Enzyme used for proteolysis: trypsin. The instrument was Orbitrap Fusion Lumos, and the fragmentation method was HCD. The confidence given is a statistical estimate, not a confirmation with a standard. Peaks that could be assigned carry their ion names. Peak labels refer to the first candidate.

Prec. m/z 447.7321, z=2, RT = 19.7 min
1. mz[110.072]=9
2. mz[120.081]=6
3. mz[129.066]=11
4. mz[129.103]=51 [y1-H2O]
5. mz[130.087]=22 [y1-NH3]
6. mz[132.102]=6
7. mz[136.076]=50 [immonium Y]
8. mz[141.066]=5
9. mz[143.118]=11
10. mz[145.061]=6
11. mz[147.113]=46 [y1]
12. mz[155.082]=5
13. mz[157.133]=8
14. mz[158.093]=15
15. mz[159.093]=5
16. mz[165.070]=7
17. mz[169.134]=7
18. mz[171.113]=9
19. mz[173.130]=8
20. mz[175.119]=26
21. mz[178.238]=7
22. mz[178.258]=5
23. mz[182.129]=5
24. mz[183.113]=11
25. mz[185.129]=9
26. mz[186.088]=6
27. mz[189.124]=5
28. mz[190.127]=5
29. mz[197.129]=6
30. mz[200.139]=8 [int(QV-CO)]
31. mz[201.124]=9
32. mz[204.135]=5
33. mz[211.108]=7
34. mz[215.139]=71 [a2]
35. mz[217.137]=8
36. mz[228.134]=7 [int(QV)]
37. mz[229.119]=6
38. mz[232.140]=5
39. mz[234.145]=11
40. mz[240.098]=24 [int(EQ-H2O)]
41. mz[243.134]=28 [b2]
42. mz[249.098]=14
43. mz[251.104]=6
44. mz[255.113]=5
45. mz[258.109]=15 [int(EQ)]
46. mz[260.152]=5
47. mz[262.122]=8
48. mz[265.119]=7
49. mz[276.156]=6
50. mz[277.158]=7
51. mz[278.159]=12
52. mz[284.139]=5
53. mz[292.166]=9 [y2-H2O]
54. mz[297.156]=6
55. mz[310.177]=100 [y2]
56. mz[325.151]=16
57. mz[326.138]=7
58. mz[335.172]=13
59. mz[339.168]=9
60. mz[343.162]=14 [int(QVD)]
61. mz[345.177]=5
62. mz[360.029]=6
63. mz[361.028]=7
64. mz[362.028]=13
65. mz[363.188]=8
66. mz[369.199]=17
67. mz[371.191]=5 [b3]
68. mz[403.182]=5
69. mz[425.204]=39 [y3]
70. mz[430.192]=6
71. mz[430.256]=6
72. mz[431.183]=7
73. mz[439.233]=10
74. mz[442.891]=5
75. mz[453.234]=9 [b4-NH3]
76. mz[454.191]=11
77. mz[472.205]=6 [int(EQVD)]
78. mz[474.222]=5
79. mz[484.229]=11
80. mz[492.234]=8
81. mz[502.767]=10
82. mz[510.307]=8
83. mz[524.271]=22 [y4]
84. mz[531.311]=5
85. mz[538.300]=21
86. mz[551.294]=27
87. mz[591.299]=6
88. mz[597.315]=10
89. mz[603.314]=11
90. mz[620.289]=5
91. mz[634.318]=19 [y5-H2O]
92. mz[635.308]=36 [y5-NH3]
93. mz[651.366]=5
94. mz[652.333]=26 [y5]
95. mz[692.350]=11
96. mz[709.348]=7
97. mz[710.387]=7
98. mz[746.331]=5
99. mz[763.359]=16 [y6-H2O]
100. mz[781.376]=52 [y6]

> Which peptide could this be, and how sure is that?
IEQVDYK
Match confidence: near certain

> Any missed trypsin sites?
No missed sites.

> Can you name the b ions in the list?
b2 and b3.

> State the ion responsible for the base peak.
m/z 310.177 is y2: the last 2 residues (YK), charge 1+.

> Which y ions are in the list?
y1, y2, y3, y4, y5 and y6.